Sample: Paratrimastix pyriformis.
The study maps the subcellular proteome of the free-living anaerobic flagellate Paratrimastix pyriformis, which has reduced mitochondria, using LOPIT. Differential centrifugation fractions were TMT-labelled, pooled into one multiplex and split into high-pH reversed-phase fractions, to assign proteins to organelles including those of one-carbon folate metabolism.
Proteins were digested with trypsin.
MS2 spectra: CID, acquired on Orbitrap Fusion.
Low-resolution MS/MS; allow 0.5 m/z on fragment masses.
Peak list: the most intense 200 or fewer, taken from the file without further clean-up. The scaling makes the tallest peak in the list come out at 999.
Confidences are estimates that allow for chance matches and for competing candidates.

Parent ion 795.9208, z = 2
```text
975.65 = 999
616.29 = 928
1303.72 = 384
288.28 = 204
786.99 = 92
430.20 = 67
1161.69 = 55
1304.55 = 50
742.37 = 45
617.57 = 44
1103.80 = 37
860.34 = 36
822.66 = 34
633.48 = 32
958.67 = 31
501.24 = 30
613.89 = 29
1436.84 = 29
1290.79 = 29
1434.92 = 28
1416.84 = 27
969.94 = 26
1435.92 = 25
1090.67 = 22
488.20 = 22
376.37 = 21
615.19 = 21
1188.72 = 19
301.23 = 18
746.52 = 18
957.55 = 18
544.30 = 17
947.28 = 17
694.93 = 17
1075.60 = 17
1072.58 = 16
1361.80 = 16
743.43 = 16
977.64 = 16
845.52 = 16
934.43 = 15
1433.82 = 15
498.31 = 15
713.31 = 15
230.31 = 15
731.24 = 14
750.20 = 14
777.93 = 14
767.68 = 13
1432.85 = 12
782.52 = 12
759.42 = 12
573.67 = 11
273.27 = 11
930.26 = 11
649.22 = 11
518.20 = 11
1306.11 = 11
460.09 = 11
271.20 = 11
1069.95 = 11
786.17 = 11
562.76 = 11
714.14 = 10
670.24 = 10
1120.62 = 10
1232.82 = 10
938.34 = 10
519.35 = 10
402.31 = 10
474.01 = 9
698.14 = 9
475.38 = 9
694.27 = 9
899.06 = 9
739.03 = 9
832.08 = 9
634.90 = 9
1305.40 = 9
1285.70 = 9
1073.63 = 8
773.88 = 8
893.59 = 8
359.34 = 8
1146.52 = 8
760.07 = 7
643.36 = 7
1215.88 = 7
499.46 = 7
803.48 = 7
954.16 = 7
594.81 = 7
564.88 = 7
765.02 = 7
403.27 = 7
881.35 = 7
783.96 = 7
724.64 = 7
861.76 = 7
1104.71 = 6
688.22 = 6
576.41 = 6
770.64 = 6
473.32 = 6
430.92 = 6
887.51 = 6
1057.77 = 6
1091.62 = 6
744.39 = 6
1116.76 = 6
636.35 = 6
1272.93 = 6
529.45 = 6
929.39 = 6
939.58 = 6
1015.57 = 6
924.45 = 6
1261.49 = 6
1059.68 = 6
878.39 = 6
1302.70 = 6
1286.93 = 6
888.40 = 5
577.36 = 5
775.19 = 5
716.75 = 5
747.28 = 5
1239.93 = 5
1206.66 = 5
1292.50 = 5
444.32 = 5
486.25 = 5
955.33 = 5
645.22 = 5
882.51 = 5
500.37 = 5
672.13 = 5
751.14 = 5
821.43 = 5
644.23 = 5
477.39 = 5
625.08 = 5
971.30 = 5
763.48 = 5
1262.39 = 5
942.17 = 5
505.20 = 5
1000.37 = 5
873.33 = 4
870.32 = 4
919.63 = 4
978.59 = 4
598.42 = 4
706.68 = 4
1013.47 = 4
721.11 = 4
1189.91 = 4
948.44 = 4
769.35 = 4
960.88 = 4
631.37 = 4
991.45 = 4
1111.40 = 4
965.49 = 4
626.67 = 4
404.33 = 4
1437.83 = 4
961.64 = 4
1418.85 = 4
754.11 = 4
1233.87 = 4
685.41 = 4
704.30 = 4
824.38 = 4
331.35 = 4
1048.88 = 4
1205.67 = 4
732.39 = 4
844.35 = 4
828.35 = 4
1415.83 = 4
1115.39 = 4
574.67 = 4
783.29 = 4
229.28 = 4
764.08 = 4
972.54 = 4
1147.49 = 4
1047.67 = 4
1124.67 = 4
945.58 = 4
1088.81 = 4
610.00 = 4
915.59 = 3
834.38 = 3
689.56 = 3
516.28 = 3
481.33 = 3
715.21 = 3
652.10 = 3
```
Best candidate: (+229.16)-AEADPFSQLDLR
Assignment confidence: 99%
Mods: a TMT 6/10/11-plex tag on the N-terminus; Elemental formula: C67[13C]4H112N17[15N]O23; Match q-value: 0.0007; Protein match: valine--tRNA ligase (PAPYR_5117, A0ABQ8UM49); Measured neutral mass: 1589.827 Da; Order not fixed by the main ion series: P5-D10
Explained peaks: 288.28 y2; 430.20 b2; 488.20 y8^2; 501.24 b3; 616.29 b4; 786.99 prec-H2O^2; 958.67 y8-NH3; 975.65 y8; 1090.67 y9; 1091.62 y9 13C; 1161.69 y10; 1290.79 y11; 1303.72 b10; 1304.55 b10 13C; 1416.84 b11